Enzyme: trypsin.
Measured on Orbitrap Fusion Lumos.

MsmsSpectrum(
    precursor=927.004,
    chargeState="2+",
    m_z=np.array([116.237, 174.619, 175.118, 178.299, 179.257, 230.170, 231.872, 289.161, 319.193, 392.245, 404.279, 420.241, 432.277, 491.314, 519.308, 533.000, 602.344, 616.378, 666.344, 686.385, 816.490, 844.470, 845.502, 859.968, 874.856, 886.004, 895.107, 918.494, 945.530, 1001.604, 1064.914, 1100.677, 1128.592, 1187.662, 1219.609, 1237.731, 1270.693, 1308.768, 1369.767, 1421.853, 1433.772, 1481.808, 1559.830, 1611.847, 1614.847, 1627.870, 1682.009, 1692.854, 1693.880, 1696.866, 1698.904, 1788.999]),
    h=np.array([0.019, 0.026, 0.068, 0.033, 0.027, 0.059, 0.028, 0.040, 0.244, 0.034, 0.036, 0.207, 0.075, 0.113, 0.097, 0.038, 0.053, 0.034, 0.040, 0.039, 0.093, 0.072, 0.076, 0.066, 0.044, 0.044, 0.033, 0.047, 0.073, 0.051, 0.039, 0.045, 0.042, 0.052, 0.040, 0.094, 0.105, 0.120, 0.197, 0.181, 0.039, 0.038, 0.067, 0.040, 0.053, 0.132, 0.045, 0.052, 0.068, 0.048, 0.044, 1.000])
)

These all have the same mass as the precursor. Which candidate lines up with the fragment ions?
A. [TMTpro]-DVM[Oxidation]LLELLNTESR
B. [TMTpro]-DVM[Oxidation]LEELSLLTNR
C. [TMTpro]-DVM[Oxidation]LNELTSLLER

B, namely [TMTpro]-DVM[Oxidation]LEELSLLTNR. For the b and y ions, the match counts are 6 for A, 10 for B and 6 for C.

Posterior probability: 99%
Assigned peaks: b(1) (420.241), y(12)-CH4SO (1369.767), a(2) (491.314), y(11)-CH4SO (1270.693), b(2) (519.308), y(7) (816.490), y(8) (945.530), b(5)-CH4SO (844.470), y(1) (175.118), b(3)-CH4SO (602.344), y(10) (1187.662), precursor-NH3^2 (918.494), b(8)-H2O (1219.609), y(2) (289.161), b(3) (666.344), y(6)-NH3 (686.385), y(12) (1433.772), a(1) (392.245), y(5) (616.378)